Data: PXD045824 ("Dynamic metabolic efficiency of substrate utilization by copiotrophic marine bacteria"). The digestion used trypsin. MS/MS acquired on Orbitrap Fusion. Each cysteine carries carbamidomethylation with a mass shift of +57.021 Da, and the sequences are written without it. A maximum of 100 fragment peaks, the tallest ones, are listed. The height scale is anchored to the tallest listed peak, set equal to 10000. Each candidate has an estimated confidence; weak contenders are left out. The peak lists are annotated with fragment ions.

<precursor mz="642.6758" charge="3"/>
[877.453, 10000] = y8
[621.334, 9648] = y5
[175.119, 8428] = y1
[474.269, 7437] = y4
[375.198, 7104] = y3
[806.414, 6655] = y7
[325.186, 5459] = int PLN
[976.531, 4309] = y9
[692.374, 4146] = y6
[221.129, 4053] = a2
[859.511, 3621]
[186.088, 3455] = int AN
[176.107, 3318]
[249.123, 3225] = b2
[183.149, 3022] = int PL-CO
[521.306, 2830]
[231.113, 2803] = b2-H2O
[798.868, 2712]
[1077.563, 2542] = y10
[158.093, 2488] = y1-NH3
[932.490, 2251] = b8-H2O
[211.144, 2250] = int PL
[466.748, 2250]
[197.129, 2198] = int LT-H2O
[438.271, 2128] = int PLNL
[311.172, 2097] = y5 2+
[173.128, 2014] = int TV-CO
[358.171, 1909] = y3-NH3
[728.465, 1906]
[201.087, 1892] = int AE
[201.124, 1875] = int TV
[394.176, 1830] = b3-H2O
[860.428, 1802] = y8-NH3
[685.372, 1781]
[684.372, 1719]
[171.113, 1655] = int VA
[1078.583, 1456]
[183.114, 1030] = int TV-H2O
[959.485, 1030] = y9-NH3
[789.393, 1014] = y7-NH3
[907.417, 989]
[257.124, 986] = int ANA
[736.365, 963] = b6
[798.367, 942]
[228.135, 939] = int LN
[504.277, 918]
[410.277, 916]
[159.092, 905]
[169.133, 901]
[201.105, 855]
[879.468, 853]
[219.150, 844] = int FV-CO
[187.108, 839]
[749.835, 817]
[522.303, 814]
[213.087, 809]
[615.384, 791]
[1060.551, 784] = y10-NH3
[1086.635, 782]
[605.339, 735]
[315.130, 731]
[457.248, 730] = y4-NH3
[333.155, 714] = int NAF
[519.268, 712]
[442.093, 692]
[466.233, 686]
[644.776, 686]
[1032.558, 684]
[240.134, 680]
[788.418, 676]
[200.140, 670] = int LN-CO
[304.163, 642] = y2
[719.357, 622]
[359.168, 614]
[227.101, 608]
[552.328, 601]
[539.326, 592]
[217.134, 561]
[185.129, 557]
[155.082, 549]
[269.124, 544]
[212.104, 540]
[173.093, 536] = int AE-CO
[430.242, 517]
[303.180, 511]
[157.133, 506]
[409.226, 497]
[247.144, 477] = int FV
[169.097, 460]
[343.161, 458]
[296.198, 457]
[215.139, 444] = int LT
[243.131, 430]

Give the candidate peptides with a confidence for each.
1. FTYPLNLTVANAFVAER, probability 0.99

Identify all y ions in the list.
y1, y2, y3, y4, y5, y6, y7, y8, y9 and y10.